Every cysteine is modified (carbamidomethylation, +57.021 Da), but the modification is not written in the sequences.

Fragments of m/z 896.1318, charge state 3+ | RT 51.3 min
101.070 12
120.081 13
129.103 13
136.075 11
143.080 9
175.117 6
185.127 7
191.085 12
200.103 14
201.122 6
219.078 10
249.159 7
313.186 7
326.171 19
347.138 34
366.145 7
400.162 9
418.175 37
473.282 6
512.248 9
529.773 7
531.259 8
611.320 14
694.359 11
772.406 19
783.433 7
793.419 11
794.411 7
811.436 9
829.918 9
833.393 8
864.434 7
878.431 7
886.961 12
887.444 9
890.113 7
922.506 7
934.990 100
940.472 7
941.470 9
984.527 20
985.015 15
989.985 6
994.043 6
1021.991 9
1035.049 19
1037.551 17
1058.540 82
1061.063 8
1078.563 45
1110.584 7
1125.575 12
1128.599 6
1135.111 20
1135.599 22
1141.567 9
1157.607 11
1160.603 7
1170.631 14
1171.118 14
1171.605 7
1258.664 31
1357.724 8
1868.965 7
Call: SMQALSTVPLDWVTVPKLQECGAR
Confidence in the match: 99%
Formula: C117H192N32O36S2; Calculated monoisotopic mass: 2685.3618 Da; Mass error: +4.4 ppm; Intensity explained: 65%; Backbone bonds with an ion: 15 of 23
Ions assigned:
  101.07 imm(Q)
  175.12 y1
  185.13 AL internal
  191.09 a2
  200.10 QA internal
  201.12 LS internal
  219.08 b2
  313.19 QAL internal
  326.17 PLD internal
  347.14 b3
  400.16 b4-H2O
  418.18 b4
  512.25 PLDW internal
  529.77 y9++
  531.26 b5
  611.32 PLDWV internal
  772.41 y13++
  829.92 y14++
  833.39 y7
  934.99 y16++
  984.53 y17++
  1035.05 y18++
  1058.54 y9
  1078.56 y19++
  1135.11 y20++
  1157.61 y10
  1170.63 y21++
  1258.66 y11
  1357.72 y12
  1868.97 y16

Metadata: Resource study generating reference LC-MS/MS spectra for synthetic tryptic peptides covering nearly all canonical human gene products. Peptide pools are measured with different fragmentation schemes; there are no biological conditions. Sample conditions: run type: standard. Spectra were acquired by HCD fragmentation. The sample consists of synthetic peptides.